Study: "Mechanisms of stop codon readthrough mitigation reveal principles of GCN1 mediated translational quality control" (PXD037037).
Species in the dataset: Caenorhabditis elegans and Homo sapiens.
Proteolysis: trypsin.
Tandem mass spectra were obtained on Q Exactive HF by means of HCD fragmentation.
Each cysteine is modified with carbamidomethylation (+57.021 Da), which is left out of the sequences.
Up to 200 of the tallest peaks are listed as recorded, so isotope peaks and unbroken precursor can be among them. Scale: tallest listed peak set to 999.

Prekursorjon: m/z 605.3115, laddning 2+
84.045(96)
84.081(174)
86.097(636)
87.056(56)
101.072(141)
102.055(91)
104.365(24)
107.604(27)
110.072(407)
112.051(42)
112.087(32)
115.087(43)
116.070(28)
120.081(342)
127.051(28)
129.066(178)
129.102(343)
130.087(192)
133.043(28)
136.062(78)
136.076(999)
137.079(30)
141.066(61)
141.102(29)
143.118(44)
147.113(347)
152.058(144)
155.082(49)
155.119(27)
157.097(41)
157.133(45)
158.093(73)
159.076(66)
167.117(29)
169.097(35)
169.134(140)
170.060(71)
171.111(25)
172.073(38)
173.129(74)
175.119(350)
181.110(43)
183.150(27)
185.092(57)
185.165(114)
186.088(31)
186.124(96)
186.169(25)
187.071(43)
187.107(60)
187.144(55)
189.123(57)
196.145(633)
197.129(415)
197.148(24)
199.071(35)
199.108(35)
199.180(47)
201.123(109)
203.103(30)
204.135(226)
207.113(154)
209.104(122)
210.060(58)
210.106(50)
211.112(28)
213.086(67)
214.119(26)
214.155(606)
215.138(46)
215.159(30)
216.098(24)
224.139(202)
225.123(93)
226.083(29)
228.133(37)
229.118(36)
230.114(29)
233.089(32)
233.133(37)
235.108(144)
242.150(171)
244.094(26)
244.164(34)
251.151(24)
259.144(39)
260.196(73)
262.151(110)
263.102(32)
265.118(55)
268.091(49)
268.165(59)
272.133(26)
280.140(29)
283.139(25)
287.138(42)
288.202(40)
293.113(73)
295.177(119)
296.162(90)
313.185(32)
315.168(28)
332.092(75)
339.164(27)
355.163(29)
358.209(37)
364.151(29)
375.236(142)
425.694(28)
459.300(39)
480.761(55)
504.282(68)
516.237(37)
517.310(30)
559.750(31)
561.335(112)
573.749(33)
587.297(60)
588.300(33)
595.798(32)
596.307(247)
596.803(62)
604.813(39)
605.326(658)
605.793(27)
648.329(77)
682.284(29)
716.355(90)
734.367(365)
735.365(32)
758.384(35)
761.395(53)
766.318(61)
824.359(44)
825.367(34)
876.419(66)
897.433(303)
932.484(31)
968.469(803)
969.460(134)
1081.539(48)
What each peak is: imm. E-H2O at 84.045, imm. L/I at 86.097, a1 at 101.072, imm. E at 102.055, imm. R-NH3 at 112.087, imm. Y at 136.076, imm. Y 13C at 137.079, y1-NH3 at 158.093, int SL-CO at 173.129, y1 at 175.119, int SL at 201.123, int AY-CO at 207.113, a2 at 214.155, a2 13C at 215.159, b2-H2O at 224.139, b2-NH3 at 225.123, int AY at 235.108, b2 at 242.150, int YE-CO at 265.118, y2 at 288.202, int YE at 293.113, b3-H2O at 295.177, b3-NH3 at 296.162, b3 at 313.185, y3-NH3 at 358.209, int AYE at 364.151, y3 at 375.236, y4 at 504.282, parent-H2O^2 at 596.307, parent-H2O^2 13C at 596.803, y6-H2O at 716.355, y6 at 734.367, y6 13C at 735.365, y7 at 897.433, y8 at 968.469, y9 at 1081.539
ID: QIAYETESLR
How sure: very high
Elemental formula: C52H84N14O19
Calculated mass: 1208.6037 Da
Error: +3.9 ppm
Cleavages seen: 8 of 9
Neutral mass: 1208.608 Da
Residues whose order the peaks leave open: E5-T6